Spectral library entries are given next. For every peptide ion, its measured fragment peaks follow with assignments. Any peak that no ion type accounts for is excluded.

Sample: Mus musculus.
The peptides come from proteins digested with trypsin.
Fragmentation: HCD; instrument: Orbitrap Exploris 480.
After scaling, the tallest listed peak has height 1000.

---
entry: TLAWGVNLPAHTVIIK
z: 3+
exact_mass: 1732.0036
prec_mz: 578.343
mz: [1261.761,1105.676,991.636,878.546,816.494,759.941,724.422,715.911,710.456,631.384,619.353,506.273,439.778,414.212,384.222,315.145,286.177,271.140,260.196,258.123,244.109,230.129,215.139,214.119,187.144,169.097,159.092,157.097,147.113,141.102,130.086,129.102]
intensity: [98,136,70,584,125,107,83,49,42,165,71,51,78,29,35,113,99,159,66,100,43,89,427,42,1000,51,163,31,144,41,43,117]
ann: ["y12","y10","y9","y8","y15^2","y14^2","y13^2","y13-17^2","y6","y12^2","int PAHTVI","int PAHTV","y8^2","int AWGV","int GVNL","int AWG","b3","int GVN","y2","int AW","int WG","int AW-28","b2","int VN","y3^2","int PA","immonium W","int GV","y1","int PA-28","y1-17","y1-18"]
Reliability: confident

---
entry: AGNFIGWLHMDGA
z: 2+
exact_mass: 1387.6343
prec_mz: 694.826
mz: [1146.541,999.473,886.388,868.378,829.364,643.287,530.203,503.262,494.251,486.234,475.267,390.178,384.133,362.183,319.140,269.106,262.121,251.150,243.109,234.123,172.072,129.066,120.081,110.071]
intensity: [135,447,1000,82,137,247,524,47,192,78,106,375,67,470,87,96,71,78,660,151,60,104,135,142]
ann: ["y10","y9","y8","y8-18","y7","y6","y5","b5","int GWLH","b5-17","a5","b4","int HMD","a4","int GNF","int HM","int NF","int LH","b3","int NF-28","int GN","b2","immonium F","immonium H"]
Reliability: confident

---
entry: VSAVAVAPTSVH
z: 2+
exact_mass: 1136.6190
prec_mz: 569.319
mz: [1038.558,951.530,880.486,781.421,710.384,611.316,540.278,428.253,410.241,385.209,357.216,342.178,329.221,329.181,258.145,255.146,242.150,240.135,187.108,171.113,169.097,159.113,156.077,143.118,110.071]
intensity: [79,126,188,1000,538,740,968,281,181,153,219,116,247,328,654,137,131,971,198,244,338,105,308,232,170]
ann: ["y11","y10","y9","y8","y7","y6","y5","b5","b5-18","int PTSV","b4","y3","a4","int SAVA","b3","y2","int AVA","b3-18","b2","int AV","b2-18","a2","y1","int AV-28","immonium H"]
Reliability: confident

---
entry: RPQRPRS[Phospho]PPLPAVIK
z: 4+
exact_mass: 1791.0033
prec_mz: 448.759
mz: [834.544,766.909,737.498,717.381,633.335,619.337,527.356,478.925,478.591,454.908,430.753,424.514,424.262,422.561,417.775,396.239,387.231,384.864,320.164,268.165,264.495,264.181,260.196,169.097,147.113,130.086,129.102]
intensity: [107,168,129,493,574,157,564,335,300,92,1000,115,176,420,438,102,83,204,197,210,163,200,234,131,717,355,770]
ann: ["y8","b13^2","y7","b12^2","b10^2","y11-17^2","y5","b12^3 M+1","b12^3","b11^3","b7-98^2","prec-98^4 M+1","prec-98^4","b10^3","y8^2","b6^2","b6-18^2","b9^3","b7^3","int PAV","b6^3","y5^2","y2","int PA","y1","y1-17","y1-18"]
Reliability: probable

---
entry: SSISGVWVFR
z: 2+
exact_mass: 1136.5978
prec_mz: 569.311
mz: [963.549,850.457,832.451,763.426,706.397,607.335,414.198,375.186,322.189,288.155,270.146,175.119,175.071,147.076,120.081]
intensity: [146,1000,42,430,126,279,42,42,51,34,163,230,110,171,94]
ann: ["y8","y7","y7-18","y6","y5","y4","b5-18","b4","y2","b3","b3-18","y1","b2","a2","immonium F"]
Reliability: probable